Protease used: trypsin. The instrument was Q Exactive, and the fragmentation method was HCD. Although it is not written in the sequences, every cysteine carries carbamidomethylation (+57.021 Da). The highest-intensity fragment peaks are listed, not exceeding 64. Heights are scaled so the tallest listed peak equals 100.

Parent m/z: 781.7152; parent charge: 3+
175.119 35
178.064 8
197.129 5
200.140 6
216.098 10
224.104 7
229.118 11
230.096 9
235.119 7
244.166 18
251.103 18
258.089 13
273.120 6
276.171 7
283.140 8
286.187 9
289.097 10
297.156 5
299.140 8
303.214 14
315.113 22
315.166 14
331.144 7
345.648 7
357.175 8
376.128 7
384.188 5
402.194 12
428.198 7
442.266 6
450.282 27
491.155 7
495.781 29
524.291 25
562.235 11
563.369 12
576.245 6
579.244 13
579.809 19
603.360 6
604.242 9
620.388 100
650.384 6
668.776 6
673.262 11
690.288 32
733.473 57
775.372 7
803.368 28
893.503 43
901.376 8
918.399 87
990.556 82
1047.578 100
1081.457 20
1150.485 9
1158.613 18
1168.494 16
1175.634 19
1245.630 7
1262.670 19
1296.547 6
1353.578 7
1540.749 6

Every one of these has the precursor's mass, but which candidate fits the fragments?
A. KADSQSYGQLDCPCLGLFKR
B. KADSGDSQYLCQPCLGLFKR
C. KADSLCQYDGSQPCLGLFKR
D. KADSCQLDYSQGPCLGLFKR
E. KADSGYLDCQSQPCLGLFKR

Option D, KADSCQLDYSQGPCLGLFKR. Matched ions (b and y): 13 for A, 14 for B, 17 for C, 25 for D and 13 for E.

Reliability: 0.99
Peaks accounted for:
y1+	175.119
b2+	200.140
internal SQ	216.098
internal LD	229.118
internal PC-CO	230.096
internal YS	251.103
internal PC	258.089
internal SQG	273.120
internal FK	276.171
internal QGP	283.140
y2-NH3+	286.187
internal CQ	289.097
b3-H2O+	297.156
y2+	303.214
internal GPC	315.113
b3+	315.166
internal CLG	331.144
b6++	345.648
internal QLD	357.175
internal SCQ	376.128
b4-H2O+	384.188
b4+	402.194
internal GPCL	428.198
y3+	450.282
internal DSCQ	491.155
y8++	495.781
y9++	524.291
y4+	563.369
y10-NH3++	579.809
y5-NH3+	603.360
y5+	620.388
b12-NH3++	668.776
b6-NH3+	673.262
b6+	690.288
y6+	733.473
a7+	775.372
b7+	803.368
y7+	893.503
b8-NH3+	901.376
b8+	918.399
y8+	990.556
y9+	1047.578
b9+	1081.457
b10-H2O+	1150.485
y10-NH3+	1158.613
b10+	1168.494
y10+	1175.634
y11-NH3+	1245.630
y11+	1262.670
b11+	1296.547
b12+	1353.578
y13+	1540.749